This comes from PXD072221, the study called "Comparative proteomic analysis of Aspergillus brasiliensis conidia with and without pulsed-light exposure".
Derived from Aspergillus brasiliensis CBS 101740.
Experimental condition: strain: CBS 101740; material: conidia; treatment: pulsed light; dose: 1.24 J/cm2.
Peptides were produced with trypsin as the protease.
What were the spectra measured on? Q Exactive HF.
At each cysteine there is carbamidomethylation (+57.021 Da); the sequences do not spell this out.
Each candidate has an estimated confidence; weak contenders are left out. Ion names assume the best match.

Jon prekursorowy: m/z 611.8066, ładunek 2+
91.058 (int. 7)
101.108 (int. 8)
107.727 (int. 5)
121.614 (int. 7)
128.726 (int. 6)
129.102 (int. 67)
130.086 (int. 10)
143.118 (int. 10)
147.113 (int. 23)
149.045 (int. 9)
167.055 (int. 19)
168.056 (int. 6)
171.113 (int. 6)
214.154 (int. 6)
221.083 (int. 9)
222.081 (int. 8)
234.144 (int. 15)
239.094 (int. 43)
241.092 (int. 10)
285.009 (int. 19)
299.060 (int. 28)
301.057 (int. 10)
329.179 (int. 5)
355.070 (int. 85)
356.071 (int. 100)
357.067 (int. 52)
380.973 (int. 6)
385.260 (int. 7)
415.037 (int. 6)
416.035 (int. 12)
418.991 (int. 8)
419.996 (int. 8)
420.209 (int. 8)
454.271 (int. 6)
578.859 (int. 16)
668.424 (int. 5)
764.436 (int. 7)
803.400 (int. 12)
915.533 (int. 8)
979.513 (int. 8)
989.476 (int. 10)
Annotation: [(147.11, "y1"), (234.14, "y2"), (420.21, "y4"), (454.27, "b4"), (803.40, "b7"), (989.48, "b9"), (129.10, "y1-18"), (130.09, "y1-17"), (101.11, "immonium K")]
Putative peptide: RSPIYADGESK
Assignment confidence: probable, 90%
Modified residues: none | Molecular formula: C52H83N15O19 | Precursor mass error: -0.3 ppm | Intensity explained: 23% | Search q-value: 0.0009 | Measured neutral mass: 1221.599 Da | Order taken from the database: R1-I4, Y5-D7, G8-E9